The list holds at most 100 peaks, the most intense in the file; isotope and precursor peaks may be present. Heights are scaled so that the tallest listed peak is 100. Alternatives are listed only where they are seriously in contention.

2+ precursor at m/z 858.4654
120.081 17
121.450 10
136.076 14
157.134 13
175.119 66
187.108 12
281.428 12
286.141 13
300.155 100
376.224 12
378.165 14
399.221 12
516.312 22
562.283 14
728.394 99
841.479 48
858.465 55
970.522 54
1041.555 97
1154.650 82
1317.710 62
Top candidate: LADVYLAEIPDLLDR - 0.99
PTMs: none
Elemental formula: C78H126N18O25
Error: +1.2 ppm
Share of listed intensity explained: 94%
Observed mass: 1714.916 Da
Matched peaks:
mz,ion
175.119,y1
516.312,y4
728.394,y6
841.479,y7
970.522,y8
1041.555,y9
1154.650,y10
1317.710,y11
300.155,b3
399.221,b4
562.283,b5
157.134,a2
858.465,p++
286.141,ADV internal
376.224,VYL internal
378.165,DVY internal
136.076,imm. Y

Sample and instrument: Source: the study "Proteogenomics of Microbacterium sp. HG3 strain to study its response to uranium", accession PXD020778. Derived from Microbacterium sp. Enzymatic digestion was performed using trypsin. MS instrument: Q Exactive HF.